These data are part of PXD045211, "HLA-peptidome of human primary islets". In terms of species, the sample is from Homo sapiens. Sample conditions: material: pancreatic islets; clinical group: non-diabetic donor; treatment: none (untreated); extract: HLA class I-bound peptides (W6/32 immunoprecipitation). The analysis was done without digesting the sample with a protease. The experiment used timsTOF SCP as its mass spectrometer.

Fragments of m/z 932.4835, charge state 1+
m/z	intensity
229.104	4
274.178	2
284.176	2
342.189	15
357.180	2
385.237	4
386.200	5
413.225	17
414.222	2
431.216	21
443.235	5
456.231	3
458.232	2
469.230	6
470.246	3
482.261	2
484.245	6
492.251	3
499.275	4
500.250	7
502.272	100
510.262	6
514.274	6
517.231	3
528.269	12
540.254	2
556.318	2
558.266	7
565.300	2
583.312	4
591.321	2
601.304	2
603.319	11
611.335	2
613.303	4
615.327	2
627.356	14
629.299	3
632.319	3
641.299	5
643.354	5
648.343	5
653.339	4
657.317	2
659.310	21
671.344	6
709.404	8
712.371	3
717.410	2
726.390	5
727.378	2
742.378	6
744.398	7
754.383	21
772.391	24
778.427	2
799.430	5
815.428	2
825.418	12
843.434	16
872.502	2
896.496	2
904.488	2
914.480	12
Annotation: {"y(5)": 502.272, "b(7)": 772.391, "b(7)-H2O": 754.383, "b(4)": 431.216, "b(6)": 659.310, "internal-PMLA": 413.225, "b(8)": 843.434, "internal-PML": 342.189, "b(5)": 528.269, "b(8)-H2O": 825.418, "y(6)": 603.319, "a(7)": 744.398, "b(5)-H2O": 510.262, "internal-LTPM": 443.235, "b(6)-H2O": 641.299, "internal-PM": 229.104, "y(3)": 274.178, "a(8)": 815.428, "internal-PMLA isotope": 414.222}
Interpretation: SELTPMLAA
Certainty: 99%
Formula: C40H69N9O14S
Calculated mass: 931.4685 Da
Error: +8.3 ppm
Bonds covered: 6 of 8
Protein match: Transcription elongation regulator 1 (TCERG1, O14776)
Protein positions: 171-179
Protein's organism: Homo sapiens
Precursor neutral mass: 931.476 Da
Residues whose order the peaks leave open: S1-L3